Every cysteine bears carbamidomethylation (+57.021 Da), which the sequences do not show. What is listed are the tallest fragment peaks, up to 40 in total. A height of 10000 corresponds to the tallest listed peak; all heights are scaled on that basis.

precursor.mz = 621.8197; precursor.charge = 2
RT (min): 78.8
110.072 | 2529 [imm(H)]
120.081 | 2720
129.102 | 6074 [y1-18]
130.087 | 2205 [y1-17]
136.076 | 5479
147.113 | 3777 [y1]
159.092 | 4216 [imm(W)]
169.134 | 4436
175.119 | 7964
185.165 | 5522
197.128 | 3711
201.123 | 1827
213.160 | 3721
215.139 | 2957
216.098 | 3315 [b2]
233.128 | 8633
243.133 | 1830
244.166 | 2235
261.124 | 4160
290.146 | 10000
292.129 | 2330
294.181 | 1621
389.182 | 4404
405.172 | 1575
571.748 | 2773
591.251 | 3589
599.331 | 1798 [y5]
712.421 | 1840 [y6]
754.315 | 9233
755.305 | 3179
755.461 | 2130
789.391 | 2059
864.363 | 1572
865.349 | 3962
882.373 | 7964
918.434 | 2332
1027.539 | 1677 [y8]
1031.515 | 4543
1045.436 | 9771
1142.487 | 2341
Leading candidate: TNWEIAHMIK, 90%
Theoretical neutral mass: 1241.6227 Da
Precursor error: +1.7 ppm
Explained intensity: 17%
Backbone bonds with an ion: 4 of 9
Source protein: Proteasome subunit beta (DPMN_066479, A0A9D3YU37)
Likely co-fragmented peptide: VPYQYWDDR, 2+, precursor 621.28. Ions: y1 175.119, b2 197.128, y2 290.146, y3 405.172, y4 591.251, y5 754.315, y6 882.373, y7 1045.436, y8 1142.487

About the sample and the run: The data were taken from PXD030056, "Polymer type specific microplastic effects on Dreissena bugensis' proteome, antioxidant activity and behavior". This one is from Dreissena rostriformis bugensis. Sample details: material: digestive gland. The digest was prepared with trypsin. The instrument used was Q Exactive HF-X.